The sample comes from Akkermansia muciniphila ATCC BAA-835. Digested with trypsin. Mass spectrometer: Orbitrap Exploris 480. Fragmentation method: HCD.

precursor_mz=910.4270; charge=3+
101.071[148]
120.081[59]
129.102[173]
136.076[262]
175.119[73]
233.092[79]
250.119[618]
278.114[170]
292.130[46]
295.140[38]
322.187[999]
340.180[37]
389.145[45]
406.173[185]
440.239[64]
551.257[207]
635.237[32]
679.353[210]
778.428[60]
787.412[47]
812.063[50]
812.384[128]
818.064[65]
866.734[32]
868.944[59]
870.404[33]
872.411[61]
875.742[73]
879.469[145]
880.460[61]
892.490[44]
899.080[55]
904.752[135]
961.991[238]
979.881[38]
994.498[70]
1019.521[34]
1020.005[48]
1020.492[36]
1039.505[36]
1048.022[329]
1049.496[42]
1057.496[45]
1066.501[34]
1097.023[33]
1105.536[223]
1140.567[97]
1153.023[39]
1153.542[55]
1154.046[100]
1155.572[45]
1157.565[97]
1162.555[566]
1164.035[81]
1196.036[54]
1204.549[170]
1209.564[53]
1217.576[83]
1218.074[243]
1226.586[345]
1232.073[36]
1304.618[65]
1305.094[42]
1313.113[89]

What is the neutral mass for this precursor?
Neutral mass: 2728.259 Da; formula: (m/z − 1.00728) × 3.

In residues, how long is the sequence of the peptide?
The peptide has 23 residues.

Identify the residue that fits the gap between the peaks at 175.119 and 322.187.
A gap of 147.068 fits phenylalanine (F), residue mass 147.068.

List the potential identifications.
NYQNDGDSVYRLFYDTVKGGDFR, 0.99

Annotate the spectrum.
y(1)+ +R (175.12), y(2)+ +F (322.19), y(5)+ +GGD (551.26), y(6)+ +K (679.35), y(6)++ (340.18), y(7)+ +V (778.43), y(8)+ +T (879.47), y(8)++ (440.24), y(9)+ +D (994.50), y(10)+ +Y (1157.57), y(11)+ +F (1304.62), y(13)++ +RL (787.41), y(14)++ +Y (868.94), y(16)++ +SV (961.99), y(17)++ +D (1019.52), y(18)++ +G (1048.02), y(19)++ +D (1105.54), y(20)++ +N (1162.56), y(21)++ +Q (1226.59), y(22)+++ +Y (872.41), b(2)+ +NY (278.11), b(3)+ +Q (406.17), b(5)+ +ND (635.24), b(21)++ (1204.55), y(18)-NH3++ (1039.51), y(19)-NH3++ (1097.02), y(20)-H2O++ (1153.54), y(20)-NH3++ (1154.05), y(21)-H2O++ (1217.58), y(21)-NH3++ (1218.07), b(3)-NH3+ (389.15), b(21)-NH3++ (1196.04), a(2)+ (250.12), precursor-NH3+++ (904.75), internal YQ (292.13), immonium Q (101.07), immonium F (120.08), immonium Y (136.08)